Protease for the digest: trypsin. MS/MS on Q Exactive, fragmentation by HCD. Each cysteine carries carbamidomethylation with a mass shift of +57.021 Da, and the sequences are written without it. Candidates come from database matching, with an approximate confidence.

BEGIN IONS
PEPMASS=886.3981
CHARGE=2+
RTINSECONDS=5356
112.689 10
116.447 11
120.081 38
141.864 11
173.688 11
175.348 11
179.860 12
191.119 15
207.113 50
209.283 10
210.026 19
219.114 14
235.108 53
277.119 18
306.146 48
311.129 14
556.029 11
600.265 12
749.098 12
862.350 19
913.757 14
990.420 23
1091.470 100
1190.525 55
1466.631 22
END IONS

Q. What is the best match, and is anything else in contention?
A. SFAFEVTQDFMMYR
Probability correct: 0.99
Alternative assignments: nothing close

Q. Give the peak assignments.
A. 120.081 is imm(F); 191.119 is internal-FA-CO; 207.113 is a2; 219.114 is internal-FA; 235.108 is b2; 277.119 is internal-FE; 306.146 is b3; 600.265 is y4; 862.350 is y6; 990.420 is y7; 1091.470 is y8; 1190.525 is y9; 1466.631 is y11

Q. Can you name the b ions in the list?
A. b2 and b3.